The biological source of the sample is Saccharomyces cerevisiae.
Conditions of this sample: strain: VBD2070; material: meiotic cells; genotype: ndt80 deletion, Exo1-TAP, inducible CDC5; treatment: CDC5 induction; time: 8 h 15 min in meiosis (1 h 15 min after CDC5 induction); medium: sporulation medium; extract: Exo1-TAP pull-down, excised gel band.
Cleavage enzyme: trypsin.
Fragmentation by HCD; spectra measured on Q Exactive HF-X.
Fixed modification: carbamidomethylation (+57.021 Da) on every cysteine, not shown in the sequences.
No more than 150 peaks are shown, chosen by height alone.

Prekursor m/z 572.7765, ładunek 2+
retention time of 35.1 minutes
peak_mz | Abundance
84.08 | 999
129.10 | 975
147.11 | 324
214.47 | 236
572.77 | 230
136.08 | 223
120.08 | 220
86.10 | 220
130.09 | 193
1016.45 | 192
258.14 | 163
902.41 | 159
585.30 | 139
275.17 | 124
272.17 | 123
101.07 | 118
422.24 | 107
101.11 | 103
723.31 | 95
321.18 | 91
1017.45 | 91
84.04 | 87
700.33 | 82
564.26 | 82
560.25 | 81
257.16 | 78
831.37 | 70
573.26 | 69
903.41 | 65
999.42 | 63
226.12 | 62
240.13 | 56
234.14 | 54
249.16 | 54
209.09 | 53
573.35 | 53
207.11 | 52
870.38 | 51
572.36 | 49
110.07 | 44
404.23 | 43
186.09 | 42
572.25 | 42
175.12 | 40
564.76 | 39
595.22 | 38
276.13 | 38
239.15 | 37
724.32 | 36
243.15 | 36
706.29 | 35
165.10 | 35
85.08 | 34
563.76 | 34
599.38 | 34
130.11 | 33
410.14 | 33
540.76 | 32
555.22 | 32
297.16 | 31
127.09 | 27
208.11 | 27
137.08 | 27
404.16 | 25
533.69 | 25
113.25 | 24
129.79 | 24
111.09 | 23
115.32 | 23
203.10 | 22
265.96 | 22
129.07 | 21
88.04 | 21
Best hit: KNAMDYFQK
Confidence: 99%
Molecular formula: C51H77N13O15S
Calculated monoisotopic mass: 1143.5383 Da
Precursor mass error: +0.1 ppm
Share of listed intensity explained: 75%
Bond coverage: 8 of 8
Protein: Exodeoxyribonuclease 1 (EXO1, P39875)
Order taken from the database: none
Fragment ions: 84.04 -> imm Q-NH3, 84.08 -> imm K-NH3, 85.08 -> imm K-NH3 M+1, 88.04 -> imm D, 101.07 -> imm Q, 101.11 -> a1, 120.08 -> imm F, 129.10 -> y1-H2O, 130.09 -> y1-NH3, 130.11 -> y1-H2O M+1, 136.08 -> imm Y, 137.08 -> imm Y M+1, 147.11 -> y1, 226.12 -> b2-NH3, 243.15 -> b2, 257.16 -> y2-H2O, 258.14 -> y2-NH3, 275.17 -> y2, 297.16 -> b3-NH3, 404.23 -> y3-H2O, 410.14 -> internal-MDY, 422.24 -> y3, 560.25 -> b5, 564.26 -> precursor-NH3++, 564.76 -> precursor-NH3++ M+1, 572.77 -> precursor++, 585.30 -> y4, 700.33 -> y5, 706.29 -> b6-NH3, 723.31 -> b6, 724.32 -> b6 M+1, 831.37 -> y6, 870.38 -> b7, 902.41 -> y7, 903.41 -> y7 M+1, 999.42 -> y8-NH3, 1016.45 -> y8, 1017.45 -> y8 M+1